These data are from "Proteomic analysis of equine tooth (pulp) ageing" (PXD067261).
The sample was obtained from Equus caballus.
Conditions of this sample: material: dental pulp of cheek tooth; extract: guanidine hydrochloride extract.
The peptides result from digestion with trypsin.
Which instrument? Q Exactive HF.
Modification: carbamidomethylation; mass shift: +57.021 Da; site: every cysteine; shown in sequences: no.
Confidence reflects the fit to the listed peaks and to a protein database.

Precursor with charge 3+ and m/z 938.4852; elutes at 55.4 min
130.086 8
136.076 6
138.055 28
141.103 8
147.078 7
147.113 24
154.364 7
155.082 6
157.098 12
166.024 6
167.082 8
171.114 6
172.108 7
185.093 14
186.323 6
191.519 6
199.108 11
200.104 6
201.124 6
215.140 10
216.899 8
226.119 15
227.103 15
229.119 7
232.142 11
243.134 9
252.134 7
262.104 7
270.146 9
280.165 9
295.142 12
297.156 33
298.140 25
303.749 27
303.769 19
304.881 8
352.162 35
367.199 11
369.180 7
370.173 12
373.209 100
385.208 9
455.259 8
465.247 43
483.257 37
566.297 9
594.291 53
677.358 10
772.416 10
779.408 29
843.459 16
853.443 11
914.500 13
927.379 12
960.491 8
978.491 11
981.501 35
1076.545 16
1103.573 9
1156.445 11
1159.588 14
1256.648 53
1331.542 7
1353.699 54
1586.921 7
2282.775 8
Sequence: SGPAGLPQAPAEPSLSPPGSTAASLAQPEK (fairly confident)
Chemical formula: C122H197N33O43
Monoisotopic mass: 2812.4243 Da
Cleavages seen: 12 of 29
Precursor neutral mass: 2812.434 Da
Order not fixed by the main ion series: S1-G5, P7-A9, P10-E12, P13-S16, G19-T21, S24-Q27, P28-E29
Peak identities:
- 147.113: y1+
- 373.209: y3+
- 772.416: y7+
- 843.459: y8+
- 914.500: y9+
- 1159.588: y12+
- 1256.648: y13+
- 1353.699: y14+
- 677.358: y14++
- 370.173: b5+
- 483.257: b6+
- 779.408: b9+
- 1076.545: b12+
- 130.086: y1-NH3+
- 960.491: y20-H2O++
- 295.142: b4-H2O+
- 352.162: b5-H2O+
- 465.247: b6-H2O+
- 455.259: a6+
- 155.082: GP internal
- 157.098: PS-CO internal
- 167.082: PS-H2O internal
- 171.114: GL internal
- 172.108: QA-CO internal
- 185.093: PS internal
- 199.108: EP-CO internal
- 200.104: QA internal
- 201.124: SL internal
- 226.119: PQ internal
- 227.103: EP internal
- 252.134: PPG internal
- 297.156: PQA internal
- 298.140: PAE internal
- 369.180: APAE internal
- 385.208: PSLS internal
- 594.291: PQAPAE internal